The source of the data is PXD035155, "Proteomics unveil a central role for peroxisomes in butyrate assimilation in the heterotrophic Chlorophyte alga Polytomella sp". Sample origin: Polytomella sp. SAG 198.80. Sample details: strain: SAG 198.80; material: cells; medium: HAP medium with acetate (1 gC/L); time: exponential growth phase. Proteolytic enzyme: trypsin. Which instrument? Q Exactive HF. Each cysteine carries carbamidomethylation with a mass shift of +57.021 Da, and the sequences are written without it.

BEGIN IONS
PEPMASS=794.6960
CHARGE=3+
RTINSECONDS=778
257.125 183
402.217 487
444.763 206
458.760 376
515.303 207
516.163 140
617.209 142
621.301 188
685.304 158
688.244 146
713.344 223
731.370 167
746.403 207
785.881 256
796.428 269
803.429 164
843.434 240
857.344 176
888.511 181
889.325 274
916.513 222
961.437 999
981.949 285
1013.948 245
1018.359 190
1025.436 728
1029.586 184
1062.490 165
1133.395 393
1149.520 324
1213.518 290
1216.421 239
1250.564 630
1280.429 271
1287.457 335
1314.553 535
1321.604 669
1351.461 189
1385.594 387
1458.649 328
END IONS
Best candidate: AGQVGYVNAHATSTPAGDM[+15.9949]AEYR - fairly confident
Modified residues: oxidation on M19 | Formula: C100H152N30O36S | Calculated mass: 2381.0706 Da | Mass error: -1.9 ppm | Matched intensity: 50% | Source protein: 3-oxoacyl-[acyl-carrier-protein] synthase I, chloroplastic (PPAR00522_LOCUS13650, A0A7S0YIT9) | Protein positions: 377-399 | Measured neutral mass: 2381.066 Da | Order taken from the database: A1-Q3, G5-H10, S13-T14, P15-A16, G17-D18, M19-R23
Peak assignments: 257.125 b3, 621.301 y5-CH4SO, 685.304 y5, 857.344 y7, 961.437 y9-CH4SO, 981.949 y19-CH4SO^2, 1013.948 y19^2, 1025.436 y9, 1062.490 y10-CH4SO, 1149.520 y11-CH4SO, 1213.518 y11, 1250.564 y12-CH4SO, 1314.553 y12, 1321.604 y13-CH4SO, 1385.594 y13